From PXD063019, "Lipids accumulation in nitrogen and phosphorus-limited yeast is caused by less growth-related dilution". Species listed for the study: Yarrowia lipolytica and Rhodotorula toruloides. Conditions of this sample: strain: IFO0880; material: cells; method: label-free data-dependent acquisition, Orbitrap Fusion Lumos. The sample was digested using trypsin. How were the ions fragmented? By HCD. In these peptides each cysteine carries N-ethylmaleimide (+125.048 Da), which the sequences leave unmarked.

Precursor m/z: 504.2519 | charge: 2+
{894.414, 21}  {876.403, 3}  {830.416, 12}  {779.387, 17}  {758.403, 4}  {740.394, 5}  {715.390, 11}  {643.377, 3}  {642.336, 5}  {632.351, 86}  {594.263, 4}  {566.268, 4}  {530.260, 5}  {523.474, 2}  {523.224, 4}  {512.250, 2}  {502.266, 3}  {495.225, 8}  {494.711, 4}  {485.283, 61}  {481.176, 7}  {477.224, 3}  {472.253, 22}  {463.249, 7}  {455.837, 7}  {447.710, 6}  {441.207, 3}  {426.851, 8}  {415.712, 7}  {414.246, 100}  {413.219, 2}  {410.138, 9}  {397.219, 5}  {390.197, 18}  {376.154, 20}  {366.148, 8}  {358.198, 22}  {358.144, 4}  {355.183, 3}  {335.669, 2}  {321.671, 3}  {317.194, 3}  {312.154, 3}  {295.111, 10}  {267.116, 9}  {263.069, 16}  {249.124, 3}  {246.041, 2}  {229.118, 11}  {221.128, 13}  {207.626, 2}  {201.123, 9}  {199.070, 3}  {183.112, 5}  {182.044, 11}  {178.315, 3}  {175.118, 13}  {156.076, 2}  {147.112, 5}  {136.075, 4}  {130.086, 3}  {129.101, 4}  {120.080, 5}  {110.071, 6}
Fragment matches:
mz,ion
175.118,y1
317.194,y3
414.246,y4
207.626,y4^2+
485.283,y5
632.351,y6
779.387,y7
390.197,y7^2+
894.414,y8
447.710,y8^2+
229.118,b2
376.154,b3
523.224,b4
594.263,b5
397.219,y4-17
715.390,y7-64
358.198,y7-64^2+
830.416,y8-64
876.403,y8-18
415.712,y8-64^2+
312.154,b3-64
358.144,b3-18
530.260,b5-64
201.123,a2
495.225,a4
566.268,a5
472.253,precursor-64^2+
263.069,int(DM[Oxidation])
267.116,int(M[Oxidation]F-28)
295.111,int(M[Oxidation]F)
366.148,int(M[Oxidation]FA)
410.138,int(DM[Oxidation]F)
481.176,int(DM[Oxidation]FA)
120.080,immonium F
Sequence: LDM[Oxidation]FAPAAR
Confidence: firm
Elemental formula: C44H70N12O13S; Theoretical neutral mass: 1006.4906 Da; Explained intensity: 80%; Backbone bonds with an ion: 7 of 8; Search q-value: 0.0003; Neutral mass: 1006.489 Da; Order taken from the database: none